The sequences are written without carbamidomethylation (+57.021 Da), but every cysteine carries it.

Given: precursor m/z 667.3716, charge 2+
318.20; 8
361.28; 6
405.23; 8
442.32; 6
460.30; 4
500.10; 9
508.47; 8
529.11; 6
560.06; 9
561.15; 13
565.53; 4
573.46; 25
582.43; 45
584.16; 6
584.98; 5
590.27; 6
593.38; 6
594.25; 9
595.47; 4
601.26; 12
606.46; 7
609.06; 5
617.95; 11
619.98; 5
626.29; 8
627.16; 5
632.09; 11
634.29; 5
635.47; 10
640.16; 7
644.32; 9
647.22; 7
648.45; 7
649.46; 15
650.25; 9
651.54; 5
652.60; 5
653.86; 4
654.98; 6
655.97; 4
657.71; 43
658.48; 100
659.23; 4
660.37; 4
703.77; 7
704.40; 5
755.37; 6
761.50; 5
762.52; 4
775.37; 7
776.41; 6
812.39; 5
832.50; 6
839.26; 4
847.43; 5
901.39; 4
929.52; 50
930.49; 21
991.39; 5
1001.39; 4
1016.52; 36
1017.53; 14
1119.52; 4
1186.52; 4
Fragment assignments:
ion	m/z
y_3	361.28
y_4	460.30
y_5	561.15
y_6	660.37
y_7	761.50
y_8	832.50
y_9	929.52
y_10	1016.52
y_11++	582.43
y_12++	617.95
b_3	318.20
b_4	405.23
y_4-H2O	442.32
y_10-H2O++	500.10
b_8-H2O	755.37
b_6 or y_11-H2O++	573.46
prec-H2O++	658.48
y_9 isotope	930.49
y_10 isotope	1017.53
Leading candidate: VAM(+15.99)SPATVTVLTK (high, 99%)
Mods: oxidation on M3
Molecular formula: C58H104N14O19S
Monoisotopic mass: 1332.7323 Da
Error: -2.7 ppm
Bond coverage: 10 of 12
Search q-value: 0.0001
Stretches of unproven order: L11-K13

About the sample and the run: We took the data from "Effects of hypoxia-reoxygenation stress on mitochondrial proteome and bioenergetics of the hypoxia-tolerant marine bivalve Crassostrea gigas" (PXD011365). The sample was taken from Magallana gigas. Conditions of this sample: material: gill mitochondria; extract: phosphoprotein-enriched mitochondrial proteins. Protein digestion was performed with trypsin. Fragments were measured at unit resolution, so match them within 0.5 m/z.